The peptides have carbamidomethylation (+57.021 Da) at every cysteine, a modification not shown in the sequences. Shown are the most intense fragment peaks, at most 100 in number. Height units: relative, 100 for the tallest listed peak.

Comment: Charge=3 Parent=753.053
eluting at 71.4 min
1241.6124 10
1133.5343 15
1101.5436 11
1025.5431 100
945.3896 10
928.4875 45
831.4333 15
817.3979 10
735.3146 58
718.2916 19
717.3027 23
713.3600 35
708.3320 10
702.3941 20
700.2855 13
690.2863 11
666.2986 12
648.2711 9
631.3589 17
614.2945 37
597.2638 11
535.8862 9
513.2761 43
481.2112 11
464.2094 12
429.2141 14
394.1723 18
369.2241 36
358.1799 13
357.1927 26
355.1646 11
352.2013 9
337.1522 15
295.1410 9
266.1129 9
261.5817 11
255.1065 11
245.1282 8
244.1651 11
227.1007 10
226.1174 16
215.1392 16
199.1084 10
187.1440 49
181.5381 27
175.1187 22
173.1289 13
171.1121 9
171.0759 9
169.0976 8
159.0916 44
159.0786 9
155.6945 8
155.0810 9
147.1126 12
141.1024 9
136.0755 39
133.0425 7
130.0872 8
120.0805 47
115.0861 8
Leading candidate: LGWYPPYAANVPPEAYVPPR
Match confidence: 0.99
Modified residues: none
Calculated mass: 2256.1368 Da
Explained intensity: 42%
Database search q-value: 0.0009
Taxon: Mus musculus
Stretches of unproven order: L1-G2, Y4-N10, Y16-V17
Labelled peaks: imm Y (136.0755), imm W (159.0916), b2 (171.1121), y1 (175.1187), y3-NH3 (352.2013), b3 (357.1927), y3 (369.2241), internal PPYA (429.2141), y9^2 (513.2761), internal PPYAAN (614.2945), y5 (631.3589), y6 (702.3941), y7 (831.4333), y8 (928.4875), y9 (1025.5431), b10 (1133.5343)

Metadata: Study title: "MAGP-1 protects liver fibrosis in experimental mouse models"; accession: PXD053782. The sample was sourced from Mus musculus. The study asks how loss of the microfibril protein MFAP-2 affects the extracellular matrix in fibrotic mouse liver. Livers from Mfap2 knockout mice and wild-type littermates, both given carbon tetrachloride (CCl4) for 8 weeks, were decellularized, and the insoluble matrisome of the scaffolds was compared by label-free proteomics. Liver decellularized with NaCl then SDS and acetone wash; reduced, alkylated, PNGase F deglycosylated, digested with Lys-C and trypsin, C18 desalted; nanoLC on C18 column, Orbitrap Eclipse with FAIMS, label-free DDA with HCD. Conditions of this sample: material: liver extracellular matrix scaffold; genotype: wild type (Mfap2+/+ littermate); treatment: carbon tetrachloride (CCl4) injection; time: 8 weeks of CCl4; extract: decellularized insoluble matrix, in-solution digest. Proteolysis: trypsin. Fragmentation | HCD.